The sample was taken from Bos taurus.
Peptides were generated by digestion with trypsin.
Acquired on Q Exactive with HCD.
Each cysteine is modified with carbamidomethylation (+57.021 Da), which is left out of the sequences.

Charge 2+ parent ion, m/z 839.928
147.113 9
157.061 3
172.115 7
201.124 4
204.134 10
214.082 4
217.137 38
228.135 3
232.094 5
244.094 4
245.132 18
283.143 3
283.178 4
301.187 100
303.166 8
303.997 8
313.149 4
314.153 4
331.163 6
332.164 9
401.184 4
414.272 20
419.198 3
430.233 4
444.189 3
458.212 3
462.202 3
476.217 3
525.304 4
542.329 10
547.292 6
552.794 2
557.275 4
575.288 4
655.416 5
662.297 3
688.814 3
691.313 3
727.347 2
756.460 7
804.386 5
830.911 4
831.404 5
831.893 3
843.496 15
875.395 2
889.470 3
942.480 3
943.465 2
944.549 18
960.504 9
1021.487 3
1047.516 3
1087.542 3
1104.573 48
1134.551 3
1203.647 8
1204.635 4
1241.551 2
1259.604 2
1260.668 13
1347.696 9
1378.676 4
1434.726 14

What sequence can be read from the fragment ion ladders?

Precursor record: m/z 839.928 | charge 2+ | neutral mass 1677.841 Da.

The y series is read from the C-terminus and starts from water plus a proton (19.018):
y1 147.113: +128.095 = K
y2 204.134: +57.021 = G
y3 301.187: +97.053 = P
y4 414.272: +113.085 = L/I
y5 542.329: +128.057 = Q
y6 655.416: +113.087 = L/I
y7 756.460: +101.044 = T
y8 843.496: +87.036 = S
y9 944.549: +101.053 = T
y10 1104.573: +160.024 = C(+57.02)
y11 1203.647: +99.074 = V
y12 1260.668: +57.021 = G
y13 1347.696: +87.028 = S
y14 1434.726: +87.030 = S
Delta (MH+ - last y): 244.12 = a gap that fits F + P, or L/I + M (order open)

b ladder as read from the N-terminus, with a proton (1.007) as the base:
b2 245.132: +244.125 = a gap that fits F + P, or L/I + M (order open)
b3 332.164: +87.032 = S
b4 419.198: +87.034 = S
b5 476.217: +57.019 = G
b6 575.288: +99.071 = V
b ion 1378.676: +803.388 = an unresolved gap
Step from the last b ion to MH+ less water: 282.16 = an unresolved gap

Together the steps give {244.125}SSGVCTSTLQLPGK, with each open stretch written as its mass. L stands for leucine or isoleucine, which have the same mass.

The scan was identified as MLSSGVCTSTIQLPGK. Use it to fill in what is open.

244.125: ML, 244.125 by calculation
The whole peptide comes to 1677.843 Da, against 1677.841 measured.

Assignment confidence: secure
Fragment matches:
147.113 y1
201.124 internal LS
204.134 y2
214.082 internal SSG-H2O
217.137 a2
232.094 internal SSG
245.132 b2
283.178 y3-H2O
301.187 y3
314.153 b3-H2O
331.163 internal SSGV
332.164 b3
401.184 b4-H2O
414.272 y4
419.198 b4
430.233 internal STIQ
458.212 b5-H2O
476.217 b5
525.304 y5-NH3
542.329 y5
547.292 a6
552.794 y10(2+)
557.275 b6-H2O
575.288 b6
655.416 y6
756.460 y7
843.496 y8
944.549 y9
1087.542 y10-NH3
1104.573 y10
1203.647 y11
1260.668 y12
1347.696 y13
1378.676 b13
1434.726 y14